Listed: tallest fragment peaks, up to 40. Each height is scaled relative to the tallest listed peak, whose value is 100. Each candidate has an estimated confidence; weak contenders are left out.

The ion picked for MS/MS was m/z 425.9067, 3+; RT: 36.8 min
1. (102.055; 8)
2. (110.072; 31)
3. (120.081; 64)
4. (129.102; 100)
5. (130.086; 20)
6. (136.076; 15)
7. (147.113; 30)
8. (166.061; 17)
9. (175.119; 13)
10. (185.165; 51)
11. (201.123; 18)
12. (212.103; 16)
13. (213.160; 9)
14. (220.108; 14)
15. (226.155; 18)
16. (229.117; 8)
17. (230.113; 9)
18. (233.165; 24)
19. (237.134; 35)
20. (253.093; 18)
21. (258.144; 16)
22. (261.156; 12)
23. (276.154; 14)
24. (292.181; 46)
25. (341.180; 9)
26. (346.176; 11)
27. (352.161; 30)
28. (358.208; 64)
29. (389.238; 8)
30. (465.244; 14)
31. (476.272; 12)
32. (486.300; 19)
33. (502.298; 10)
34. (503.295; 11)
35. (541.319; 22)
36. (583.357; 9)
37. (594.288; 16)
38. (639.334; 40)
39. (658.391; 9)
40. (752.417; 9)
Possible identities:
  VHDLLDPKPNK	near certain
PTMs: none | Molecular formula: C57H94N16O17 | Error: -0.0 ppm | Share of listed intensity explained: 46% | Bonds covered: 8 of 10 | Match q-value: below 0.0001 | Observed mass: 1274.698 Da
Peak labels: 147.11 -> y1, 261.16 -> y2, 358.21 -> y3, 486.30 -> y4, 583.36 -> y5, 292.18 -> y5++, 237.13 -> b2, 352.16 -> b3, 465.24 -> b4, 129.10 -> y1-H2O, 130.09 -> y1-NH3, 341.18 -> y3-NH3, 110.07 -> imm H

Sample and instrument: Species of origin: Drosophila melanogaster. Digestion: trypsin. Spectra were recorded on Q Exactive using HCD fragmentation.